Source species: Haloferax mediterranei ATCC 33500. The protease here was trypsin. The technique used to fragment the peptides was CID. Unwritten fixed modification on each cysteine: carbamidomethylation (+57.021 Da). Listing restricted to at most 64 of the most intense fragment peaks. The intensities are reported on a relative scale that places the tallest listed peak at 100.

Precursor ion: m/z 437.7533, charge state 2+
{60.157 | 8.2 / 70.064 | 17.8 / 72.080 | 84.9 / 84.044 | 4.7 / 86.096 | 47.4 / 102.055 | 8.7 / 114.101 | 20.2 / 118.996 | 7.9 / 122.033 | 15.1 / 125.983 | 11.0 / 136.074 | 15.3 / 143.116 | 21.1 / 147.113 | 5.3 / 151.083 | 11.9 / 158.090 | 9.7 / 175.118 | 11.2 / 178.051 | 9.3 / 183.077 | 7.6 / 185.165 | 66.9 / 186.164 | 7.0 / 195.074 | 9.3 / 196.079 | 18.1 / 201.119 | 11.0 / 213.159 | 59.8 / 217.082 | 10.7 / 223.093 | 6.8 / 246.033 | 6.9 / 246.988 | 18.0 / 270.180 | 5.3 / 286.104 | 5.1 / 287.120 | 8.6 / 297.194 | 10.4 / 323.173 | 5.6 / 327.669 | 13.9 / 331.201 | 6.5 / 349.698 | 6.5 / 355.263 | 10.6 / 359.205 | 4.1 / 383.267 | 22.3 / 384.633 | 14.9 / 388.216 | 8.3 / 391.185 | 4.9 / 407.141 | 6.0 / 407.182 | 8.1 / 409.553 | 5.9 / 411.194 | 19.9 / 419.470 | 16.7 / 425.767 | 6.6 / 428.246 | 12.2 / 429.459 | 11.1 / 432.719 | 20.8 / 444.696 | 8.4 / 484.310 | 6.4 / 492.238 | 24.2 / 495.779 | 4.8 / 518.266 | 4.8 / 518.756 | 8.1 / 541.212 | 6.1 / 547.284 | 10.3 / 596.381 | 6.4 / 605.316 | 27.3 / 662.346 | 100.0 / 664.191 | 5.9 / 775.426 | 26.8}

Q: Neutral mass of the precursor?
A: It comes to 873.492 Da, via (m/z − 1.00728) × 2.

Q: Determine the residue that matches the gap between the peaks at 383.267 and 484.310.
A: Taking the difference yields 101.043, in agreement with threonine (T), residue mass 101.048.

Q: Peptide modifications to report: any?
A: No modification to report.

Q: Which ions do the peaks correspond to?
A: 175.118: y1+ +R, 492.238: y4+ +TSE, 605.316: y5+ +I, 662.346: y6+ +G, 775.426: y7+ +L, 388.216: y7++, 213.159: b2+ +VL, 270.180: b3+ +G, 383.267: b4+ +I, 484.310: b5+ +T, 158.090: y1-NH3+, 185.165: a2+, 217.082: int(SE), 72.080: V immonium, 84.044: E-H2O immonium, 86.096: L/I immonium, 102.055: E immonium

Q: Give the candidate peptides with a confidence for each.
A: VLGITSER (99%)

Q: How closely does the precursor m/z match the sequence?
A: The m/z should be 437.7533 in theory, so the error is +0.1 ppm.

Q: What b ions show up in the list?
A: b2, b3, b4 and b5.